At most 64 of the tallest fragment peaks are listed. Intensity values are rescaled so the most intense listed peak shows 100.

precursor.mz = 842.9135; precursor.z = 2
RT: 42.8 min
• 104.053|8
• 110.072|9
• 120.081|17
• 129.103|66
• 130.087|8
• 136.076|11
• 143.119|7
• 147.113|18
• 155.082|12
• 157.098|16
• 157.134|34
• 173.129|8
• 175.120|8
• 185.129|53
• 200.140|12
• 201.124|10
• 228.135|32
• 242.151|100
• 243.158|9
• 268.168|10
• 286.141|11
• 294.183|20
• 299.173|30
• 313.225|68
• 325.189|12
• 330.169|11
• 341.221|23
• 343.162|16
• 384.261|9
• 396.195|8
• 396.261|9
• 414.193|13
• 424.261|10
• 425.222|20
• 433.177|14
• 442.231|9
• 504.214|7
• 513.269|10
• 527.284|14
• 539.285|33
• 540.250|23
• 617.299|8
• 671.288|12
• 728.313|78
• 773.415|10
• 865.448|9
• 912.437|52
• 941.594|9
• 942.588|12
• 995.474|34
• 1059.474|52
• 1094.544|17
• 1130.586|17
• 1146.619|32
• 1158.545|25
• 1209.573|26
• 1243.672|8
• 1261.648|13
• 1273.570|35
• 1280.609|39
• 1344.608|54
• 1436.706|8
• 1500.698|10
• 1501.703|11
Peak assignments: 104.05 -> Imm-M, 120.08 -> Imm-F, 129.10 -> y1-H2O, 130.09 -> y1-NH3, 147.11 -> y1, 157.10 -> internal GV, 157.13 -> a2, 185.13 -> b2, 228.14 -> internal AGV, 242.15 -> b3, 286.14 -> internal VAD, 294.18 -> y2, 299.17 -> internal AGVA, 313.23 -> a4, 341.22 -> b4, 343.16 -> internal GVAD, 425.22 -> y3, 433.18 -> internal ADVM(ox), 527.28 -> b6, 540.25 -> y4, 671.29 -> y5, 728.31 -> y6, 912.44 -> y8, 995.47 -> y9-CH4SO, 1059.47 -> y9, 1094.54 -> y10-CH4SO, 1158.55 -> y10, 1209.57 -> y11-CH4SO, 1273.57 -> y11, 1280.61 -> y12-CH4SO, 1344.61 -> y12, 1436.71 -> y14-CH4SO, 1500.70 -> y14, 1501.70 -> y14 iso1
Proposed peptide: IAGVADVM(ox)ALGMDMFK
Probability: 0.99
Mods: oxidation on M8 | Chemical formula: C73H121N17O22S3 | Calculated monoisotopic mass: 1683.8034 Da | Precursor error: +5.4 ppm | Backbone bonds with an ion: 13 of 15 | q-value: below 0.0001 | Source protein: inorganic diphosphatase (ppaC, Q72BJ9) | Protein positions: 169-184 | Precursor neutral mass: 1683.812 Da

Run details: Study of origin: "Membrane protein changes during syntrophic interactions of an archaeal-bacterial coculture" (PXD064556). The study's record names Nitratidesulfovibrio vulgaris str. Hildenborough and Methanococcus maripaludis S2. Recorded for this sample: material: whole cells; medium: CCMA medium, anaerobic, 37 °C; time: stationary phase. The proteins had been digested by trypsin. Acquisition details: instrument Orbitrap Exploris 480, fragmentation HCD.